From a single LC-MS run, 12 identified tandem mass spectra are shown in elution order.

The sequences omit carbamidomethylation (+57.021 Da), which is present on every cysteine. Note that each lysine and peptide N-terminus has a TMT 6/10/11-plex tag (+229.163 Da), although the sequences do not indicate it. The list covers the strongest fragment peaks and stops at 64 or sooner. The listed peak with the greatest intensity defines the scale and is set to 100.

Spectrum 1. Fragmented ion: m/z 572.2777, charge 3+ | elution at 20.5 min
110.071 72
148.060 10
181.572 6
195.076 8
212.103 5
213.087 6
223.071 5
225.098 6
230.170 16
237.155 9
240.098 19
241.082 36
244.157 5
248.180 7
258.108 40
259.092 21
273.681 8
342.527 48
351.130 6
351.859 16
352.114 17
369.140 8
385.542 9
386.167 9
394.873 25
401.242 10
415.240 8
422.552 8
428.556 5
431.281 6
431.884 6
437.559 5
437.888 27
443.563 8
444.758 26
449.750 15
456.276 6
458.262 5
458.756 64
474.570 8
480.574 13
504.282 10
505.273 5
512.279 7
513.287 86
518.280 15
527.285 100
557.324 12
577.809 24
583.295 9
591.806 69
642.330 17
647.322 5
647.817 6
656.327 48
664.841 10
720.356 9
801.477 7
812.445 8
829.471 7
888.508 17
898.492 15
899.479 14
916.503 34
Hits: {"SRTPSASHEEQQE": "99%"}
Chemical formula: C66[13C]4H112N21[15N]O28
Mass error: -0.5 ppm
Taxon: Mus musculus
Precursor neutral mass: 1713.811 Da
Fragment matches:
mz,ion
527.29,b8 2+
110.07,imm(H)
591.81,b9 2+
458.76,b7 2+
656.33,b10 2+
258.11,y2-H2O
916.50,b7
259.09,y2-NH3
888.51,a7
230.17,whole tag
449.75,b7-H2O 2+
518.28,b8-H2O 2+
898.49,b7-H2O
899.48,b7-NH3
557.32,b3-NH3
148.06,y1
583.30,b9-NH3 2+
237.16,b2 2+
386.17,y3-H2O
720.36,b11 2+
415.24,b6 2+
812.45,b6-NH3
829.47,b6
801.48,a6
456.28,b2-NH3
225.10,internal-SH
647.82,b10-NH3 2+
647.32,b10-H2O 2+

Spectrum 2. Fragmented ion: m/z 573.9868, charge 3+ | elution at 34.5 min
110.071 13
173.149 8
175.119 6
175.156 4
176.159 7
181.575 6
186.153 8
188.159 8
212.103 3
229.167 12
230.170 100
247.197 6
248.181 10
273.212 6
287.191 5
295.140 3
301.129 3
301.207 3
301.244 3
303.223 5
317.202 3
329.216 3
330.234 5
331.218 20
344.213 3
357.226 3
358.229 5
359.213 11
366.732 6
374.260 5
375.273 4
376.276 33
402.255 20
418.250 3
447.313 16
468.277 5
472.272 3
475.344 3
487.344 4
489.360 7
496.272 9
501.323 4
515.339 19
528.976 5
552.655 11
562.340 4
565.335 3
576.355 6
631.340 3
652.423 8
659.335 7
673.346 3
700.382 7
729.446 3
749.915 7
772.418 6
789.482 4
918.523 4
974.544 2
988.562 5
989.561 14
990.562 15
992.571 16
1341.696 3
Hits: {"TALPNM[+15.9949]DREAK": "99%"}
Chemical formula: C67[13C]8H128N18[15N]2O23S
Mass error: -0.3 ppm
Precursor neutral mass: 1718.939 Da
Fragment matches:
mz,ion
230.17,whole tag
376.28,y1
402.26,b2
331.22,b1
515.34,b3
447.31,y2
552.66,precursor-CH4SO 3+
576.36,y3
366.73,y4 2+
303.22,a1
374.26,a2
487.34,a3

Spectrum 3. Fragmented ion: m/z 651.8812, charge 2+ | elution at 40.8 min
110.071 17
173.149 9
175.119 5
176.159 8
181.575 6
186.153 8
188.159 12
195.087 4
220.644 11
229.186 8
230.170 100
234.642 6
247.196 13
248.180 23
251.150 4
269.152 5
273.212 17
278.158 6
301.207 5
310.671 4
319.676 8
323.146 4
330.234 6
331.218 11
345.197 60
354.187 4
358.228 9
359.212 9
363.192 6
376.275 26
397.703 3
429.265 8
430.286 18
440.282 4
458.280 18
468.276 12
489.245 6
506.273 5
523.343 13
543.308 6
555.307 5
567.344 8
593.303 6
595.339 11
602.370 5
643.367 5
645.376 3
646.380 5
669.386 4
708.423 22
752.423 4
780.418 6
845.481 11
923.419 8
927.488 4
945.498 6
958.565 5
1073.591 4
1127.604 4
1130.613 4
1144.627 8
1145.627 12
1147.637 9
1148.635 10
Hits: {"DIHGQFK": "90%"}
Chemical formula: C54[13C]8H97N13[15N]2O15
Mass error: -1.5 ppm
Taxon: Mus musculus
Precursor neutral mass: 1301.748 Da
Fragment matches:
mz,ion
230.17,whole tag
345.20,b1
376.28,y1
708.42,y4
458.28,b2
430.29,a2
110.07,imm(H)
523.34,y2
845.48,y5
595.34,b3
567.34,a3
780.42,b5
958.57,y6
643.37,precursor-NH3 2+
927.49,b6
323.15,internal-HGQ
752.42,a5

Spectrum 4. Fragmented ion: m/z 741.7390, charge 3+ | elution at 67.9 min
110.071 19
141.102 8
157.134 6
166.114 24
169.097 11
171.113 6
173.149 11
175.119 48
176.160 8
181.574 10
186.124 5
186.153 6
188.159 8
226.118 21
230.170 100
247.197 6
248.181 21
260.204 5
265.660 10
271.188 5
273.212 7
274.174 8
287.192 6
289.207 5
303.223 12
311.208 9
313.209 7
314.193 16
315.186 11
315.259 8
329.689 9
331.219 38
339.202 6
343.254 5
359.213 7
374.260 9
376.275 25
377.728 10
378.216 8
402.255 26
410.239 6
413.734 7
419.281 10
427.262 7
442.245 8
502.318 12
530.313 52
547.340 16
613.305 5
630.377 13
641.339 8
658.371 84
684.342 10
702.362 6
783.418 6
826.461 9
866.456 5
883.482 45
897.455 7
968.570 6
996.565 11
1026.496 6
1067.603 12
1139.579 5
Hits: {"TAQQPAGLALENVASPDRR": "99%"}
Chemical formula: C91[13C]4H160N29[15N]O31
Mass error: -0.8 ppm
Taxon: Mus musculus
Precursor neutral mass: 2222.195 Da
Fragment matches:
mz,ion
230.17,whole tag
658.37,b4
530.31,b3
175.12,y1
883.48,b7
331.22,b1
402.26,b2
166.11,y2 2+
226.12,internal-QP
314.19,y2-NH3
630.38,a4
303.22,a1
1067.60,b9
502.32,a3
996.57,b8
169.10,internal-PA
684.34,y6-NH3
826.46,b6
374.26,a2
141.10,internal-PA-CO
641.34,b4-NH3
313.21,y2-H2O
897.46,y8-NH3
410.24,internal-PAGLA
968.57,a8
1026.50,y9-NH3
339.20,internal-PAGL
783.42,y15 2+
171.11,internal-GL
866.46,b7-NH3
1139.58,y10-NH3
613.31,y5-NH3

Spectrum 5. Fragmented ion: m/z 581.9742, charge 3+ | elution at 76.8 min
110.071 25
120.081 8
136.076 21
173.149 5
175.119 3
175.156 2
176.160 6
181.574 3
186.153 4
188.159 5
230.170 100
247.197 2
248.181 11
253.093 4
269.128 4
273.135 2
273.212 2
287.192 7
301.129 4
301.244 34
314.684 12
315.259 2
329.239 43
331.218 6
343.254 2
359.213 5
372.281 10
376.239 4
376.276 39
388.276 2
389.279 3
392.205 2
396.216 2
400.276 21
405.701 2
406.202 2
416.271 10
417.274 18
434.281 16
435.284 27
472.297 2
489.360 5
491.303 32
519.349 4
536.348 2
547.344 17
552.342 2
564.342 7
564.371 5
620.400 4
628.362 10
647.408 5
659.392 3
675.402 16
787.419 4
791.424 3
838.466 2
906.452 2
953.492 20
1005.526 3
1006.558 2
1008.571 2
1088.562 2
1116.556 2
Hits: {"GIFQYDYHDK": "99%"}
Chemical formula: C76[13C]8H120N16[15N]2O22
Mass error: -1.5 ppm
Taxon: Mus musculus
Precursor neutral mass: 1742.901 Da
Fragment matches:
mz,ion
230.17,whole tag
376.28,y1
491.30,y2
110.07,imm(H)
136.08,imm(Y)
400.28,b2
953.49,b6
547.34,b3
675.40,b4
314.68,y3 2+
372.28,a2
628.36,y3
120.08,imm(F)
287.19,b1
647.41,a4
519.35,a3
791.42,y4
838.47,b5
1116.56,b7
1088.56,a7
906.45,y5
396.22,y4 2+

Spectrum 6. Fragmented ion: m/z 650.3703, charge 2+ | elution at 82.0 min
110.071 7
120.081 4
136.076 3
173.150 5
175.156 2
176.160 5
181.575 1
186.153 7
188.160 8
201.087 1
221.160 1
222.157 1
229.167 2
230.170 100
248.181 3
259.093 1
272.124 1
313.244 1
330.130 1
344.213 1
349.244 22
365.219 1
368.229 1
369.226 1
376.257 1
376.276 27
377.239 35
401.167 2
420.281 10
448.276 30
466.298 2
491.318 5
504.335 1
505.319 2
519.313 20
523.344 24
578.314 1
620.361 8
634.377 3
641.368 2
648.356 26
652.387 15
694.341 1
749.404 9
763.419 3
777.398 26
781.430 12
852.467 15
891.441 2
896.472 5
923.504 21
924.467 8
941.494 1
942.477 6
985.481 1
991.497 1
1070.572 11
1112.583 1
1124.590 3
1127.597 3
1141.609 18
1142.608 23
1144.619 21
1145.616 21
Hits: {"FAAEEFK": "99%"}
Chemical formula: C56[13C]8H96N10[15N]2O16
Mass error: -1.2 ppm
Taxon: Mus musculus
Precursor neutral mass: 1298.726 Da
Fragment matches:
mz,ion
230.17,whole tag
377.24,b1
448.28,b2
376.28,y1
777.40,b5
648.36,b4
523.34,y2
349.24,a1
923.50,y6
519.31,b3
652.39,y3
852.47,y5
781.43,y4
420.28,a2
749.40,a5
620.36,a4
924.47,b6
491.32,a3
896.47,a6
120.08,imm(F)
634.38,y3-H2O
763.42,y4-H2O
641.37,precursor-H2O 2+
401.17,internal-AAEE
330.13,internal-AEE
259.09,internal-EE
201.09,internal-AE
272.12,internal-AAE

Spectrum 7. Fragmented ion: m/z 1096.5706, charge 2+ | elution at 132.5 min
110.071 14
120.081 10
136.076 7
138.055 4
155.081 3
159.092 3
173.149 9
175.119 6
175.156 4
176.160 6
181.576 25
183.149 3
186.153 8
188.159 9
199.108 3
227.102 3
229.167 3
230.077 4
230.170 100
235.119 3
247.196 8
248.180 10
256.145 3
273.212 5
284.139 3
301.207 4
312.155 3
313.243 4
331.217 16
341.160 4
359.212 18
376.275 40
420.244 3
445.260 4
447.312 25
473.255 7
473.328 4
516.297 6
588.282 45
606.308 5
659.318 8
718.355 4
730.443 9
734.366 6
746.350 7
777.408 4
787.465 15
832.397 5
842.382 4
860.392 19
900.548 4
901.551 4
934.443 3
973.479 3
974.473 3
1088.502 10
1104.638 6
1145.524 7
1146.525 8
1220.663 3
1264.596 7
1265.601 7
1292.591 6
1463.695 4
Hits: {"ENDASNIDGFLGPWAK": "99%"}
Chemical formula: C93[13C]8H152N22[15N]2O30
Mass error: -2.2 ppm
Taxon: Mus musculus
Precursor neutral mass: 2191.127 Da
Fragment matches:
mz,ion
230.17,whole tag
588.28,b3
376.28,y1
447.31,y2
860.39,b6
359.21,b1
331.22,a1
787.47,y5
120.08,imm(F)
1088.50,b8
730.44,y4
1146.53,b9 iso1
659.32,b4
1265.60,a10 iso1
1145.52,b9
473.26,b2
746.35,b5
1264.60,a10
1104.64,y8
1292.59,b10
832.40,a6
901.55,y6 iso1
718.36,a5
341.16,internal-GPW
230.08,internal-ND
842.38,b6-H2O
900.55,y6
445.26,a2
284.14,internal-PW
159.09,imm(W)
974.47,b7 iso1
155.08,internal-GP
256.15,internal-PW-CO
973.48,b7

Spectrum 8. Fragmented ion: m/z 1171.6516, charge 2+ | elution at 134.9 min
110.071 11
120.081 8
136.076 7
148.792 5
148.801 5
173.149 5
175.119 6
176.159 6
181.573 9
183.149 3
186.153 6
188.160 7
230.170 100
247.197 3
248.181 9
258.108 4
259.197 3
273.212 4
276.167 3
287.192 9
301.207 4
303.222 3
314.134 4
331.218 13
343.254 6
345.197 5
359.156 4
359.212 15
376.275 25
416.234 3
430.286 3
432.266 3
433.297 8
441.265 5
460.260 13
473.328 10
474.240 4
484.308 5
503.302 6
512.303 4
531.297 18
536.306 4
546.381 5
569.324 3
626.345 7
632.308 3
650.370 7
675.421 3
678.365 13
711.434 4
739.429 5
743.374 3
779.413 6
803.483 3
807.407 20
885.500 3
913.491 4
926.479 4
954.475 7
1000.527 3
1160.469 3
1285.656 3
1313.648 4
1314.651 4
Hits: {"GPGAGGLSSSPSEILQELGK": "99%"}
Chemical formula: C96[13C]8H174N24[15N]2O34
Mass error: -0.4 ppm
Taxon: Mus musculus
Precursor neutral mass: 2341.289 Da
Fragment matches:
mz,ion
230.17,whole tag
376.28,y1
287.19,b1
433.30,y2
626.35,b6
484.31,a4
739.43,b7
441.27,b3
546.38,y3
1314.65,b13 iso1
913.49,b9
1313.65,b13
512.30,b4
711.43,a7
885.50,a9
1285.66,a13
569.32,b5
259.20,a1
1000.53,b10
675.42,y4
803.48,y5

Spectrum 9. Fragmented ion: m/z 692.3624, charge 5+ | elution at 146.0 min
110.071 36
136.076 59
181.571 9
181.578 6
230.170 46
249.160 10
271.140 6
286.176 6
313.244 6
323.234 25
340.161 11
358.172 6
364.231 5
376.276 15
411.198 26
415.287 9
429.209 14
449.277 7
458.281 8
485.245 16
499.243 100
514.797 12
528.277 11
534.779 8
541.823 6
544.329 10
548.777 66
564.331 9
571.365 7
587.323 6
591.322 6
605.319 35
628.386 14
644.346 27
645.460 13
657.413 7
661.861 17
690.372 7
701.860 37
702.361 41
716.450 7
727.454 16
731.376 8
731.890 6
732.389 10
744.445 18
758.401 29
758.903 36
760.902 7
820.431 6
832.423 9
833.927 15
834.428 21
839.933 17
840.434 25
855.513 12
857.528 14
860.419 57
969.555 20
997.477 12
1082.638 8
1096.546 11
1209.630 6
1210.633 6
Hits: {"VEESGEHVILGTGELYLDCVMHDLRK": "99%"}
Chemical formula: C145[13C]8H247N37[15N]2O47S2
Mass error: -0.9 ppm
Taxon: Mus musculus
Precursor neutral mass: 3456.776 Da
Fragment matches:
mz,ion
499.24,b7 2+
548.78,b8 2+
136.08,imm(Y)
860.42,b6
230.17,whole tag
702.36,y9 2+ iso1
701.86,y9 2+
758.90,y10 2+ iso1
110.07,imm(H)
605.32,b9 2+
758.40,y10 2+
644.35,y8 2+
840.43,y11 2+ iso1
323.23,y3 2+
834.43,b14 2+ iso1
839.93,y11 2+
661.86,b10 2+
833.93,b14 2+
376.28,y1
645.46,y3
997.48,b7
514.80,y6 2+
1096.55,b8
732.39,b12-H2O 2+ iso1
832.42,a6
564.33,y7 2+
458.28,b2
731.38,b5
690.37,b11 2+
449.28,y5 2+
731.89,b12-H2O 2+
1210.63,b9 iso1
587.32,b3
1209.63,b9

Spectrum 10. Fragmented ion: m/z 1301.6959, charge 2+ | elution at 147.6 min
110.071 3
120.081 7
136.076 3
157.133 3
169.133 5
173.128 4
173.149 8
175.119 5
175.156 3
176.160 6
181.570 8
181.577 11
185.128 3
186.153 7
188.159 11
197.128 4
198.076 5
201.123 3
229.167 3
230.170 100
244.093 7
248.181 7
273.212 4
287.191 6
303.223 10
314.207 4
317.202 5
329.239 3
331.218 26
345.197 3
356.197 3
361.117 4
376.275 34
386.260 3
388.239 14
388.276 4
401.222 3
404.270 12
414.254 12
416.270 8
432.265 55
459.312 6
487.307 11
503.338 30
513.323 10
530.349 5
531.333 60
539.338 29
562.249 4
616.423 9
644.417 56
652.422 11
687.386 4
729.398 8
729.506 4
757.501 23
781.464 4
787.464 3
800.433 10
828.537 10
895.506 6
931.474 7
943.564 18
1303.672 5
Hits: {"TTVLLADMNDFGTVNEIYK": "99%"}
Chemical formula: C111[13C]8H190N24[15N]2O36S
Mass error: +0.3 ppm
Taxon: Mus musculus
Precursor neutral mass: 2601.377 Da
Fragment matches:
mz,ion
230.17,whole tag
531.33,b3
644.42,b4
432.27,b2
376.28,y1
503.34,a3
539.34,y2
331.22,b1
757.50,b5
943.56,b7
404.27,a2
414.25,b2-H2O
652.42,y3
303.22,a1
513.32,b3-H2O
828.54,b6
616.42,a4
120.08,imm(F)
244.09,internal-NE
895.51,y5
1303.67,b10
781.46,y4
361.12,internal-DMN
173.13,internal-TV-CO
729.51,a5
314.21,internal-TVL
201.12,internal-TV
157.13,internal-LA-CO
136.08,imm(Y)
185.13,internal-LA

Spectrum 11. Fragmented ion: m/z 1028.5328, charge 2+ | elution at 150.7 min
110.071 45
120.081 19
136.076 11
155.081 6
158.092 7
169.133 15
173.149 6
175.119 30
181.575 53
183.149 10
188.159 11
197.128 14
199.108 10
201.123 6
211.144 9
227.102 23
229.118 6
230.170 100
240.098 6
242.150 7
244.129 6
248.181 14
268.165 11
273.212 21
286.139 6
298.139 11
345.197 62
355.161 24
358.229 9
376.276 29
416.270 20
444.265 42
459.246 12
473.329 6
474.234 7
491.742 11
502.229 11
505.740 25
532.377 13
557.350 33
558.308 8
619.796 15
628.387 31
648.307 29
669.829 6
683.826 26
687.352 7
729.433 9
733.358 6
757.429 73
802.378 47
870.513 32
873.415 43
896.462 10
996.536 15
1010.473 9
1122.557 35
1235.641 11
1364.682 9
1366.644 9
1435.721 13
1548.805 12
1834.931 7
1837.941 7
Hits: {"DVLAEIPEQFLSYM[+15.9949]R": "99%"}
Chemical formula: C90[13C]4H147N20[15N]O28S
Mass error: -1.9 ppm
Taxon: Mus musculus
Precursor neutral mass: 2055.051 Da
Fragment matches:
mz,ion
230.17,whole tag
757.43,b5
345.20,b1
444.27,b2
1122.56,y9-CH4SO
557.35,b3
870.51,b6
628.39,b4
175.12,y1
355.16,internal-PEQ
416.27,a2
120.08,imm(F)
996.54,precursor-CH4SO 2+
1435.72,y12-CH4SO
1548.81,y13-CH4SO
136.08,imm(Y)
1235.64,y10-CH4SO
502.23,internal-PEQF
896.46,y7-CH4SO
729.43,a5
1364.68,y11-CH4SO
158.09,y1-NH3

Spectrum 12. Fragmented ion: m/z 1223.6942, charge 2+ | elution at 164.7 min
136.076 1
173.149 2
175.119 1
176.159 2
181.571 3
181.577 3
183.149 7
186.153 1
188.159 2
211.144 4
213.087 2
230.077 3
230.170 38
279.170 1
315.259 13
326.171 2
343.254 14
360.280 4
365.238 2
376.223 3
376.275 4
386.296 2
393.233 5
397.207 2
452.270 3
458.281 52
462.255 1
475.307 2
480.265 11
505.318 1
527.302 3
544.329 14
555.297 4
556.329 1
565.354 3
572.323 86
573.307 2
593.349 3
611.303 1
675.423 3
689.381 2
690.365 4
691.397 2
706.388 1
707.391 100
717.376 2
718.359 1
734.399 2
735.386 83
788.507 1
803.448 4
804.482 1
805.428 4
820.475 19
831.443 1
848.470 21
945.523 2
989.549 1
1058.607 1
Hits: {"YSIPDLAVDVEQVIGLEK": "90%"}
Chemical formula: C106[13C]8H186N22[15N]2O34
Mass error: -1.4 ppm
Taxon: Mus musculus
Precursor neutral mass: 2445.374 Da
Fragment matches:
mz,ion
230.17,whole tag
480.27,b2
393.23,b1
376.28,y1
805.43,b5
565.35,a3
452.27,a2
593.35,b3
675.42,y4
365.24,a1
989.55,b7
788.51,y5
505.32,y2
136.08,imm(Y)
462.26,b2-H2O

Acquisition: In terms of species, the sample is from Mus musculus. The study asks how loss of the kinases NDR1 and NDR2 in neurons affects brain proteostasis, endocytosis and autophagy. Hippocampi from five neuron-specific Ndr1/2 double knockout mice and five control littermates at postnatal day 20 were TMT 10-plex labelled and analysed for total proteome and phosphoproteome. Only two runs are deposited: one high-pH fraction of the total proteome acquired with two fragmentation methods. Hippocampus lysis, trypsin digestion, TMT 10-plex labelling, pooling, C18 cleanup, sequential TiO2/Fe-NTA phosphoenrichment (flow-through for total proteome), high-pH reversed-phase fractionation; DDA on Orbitrap Eclipse with HCD MS2 or SPS MS3. Recorded for this sample: strain: C57BL/6J background; material: hippocampus; time: postnatal day 20; extract: total proteome (phospho-enrichment flow-through), high-pH reversed-phase fraction; tmt mix: 5 control and 5 Ndr1/2 double knockout hippocampi; fraction: high-pH fraction 4. The sample was digested using trypsin. The instrument was Orbitrap Eclipse, and the fragmentation method was HCD.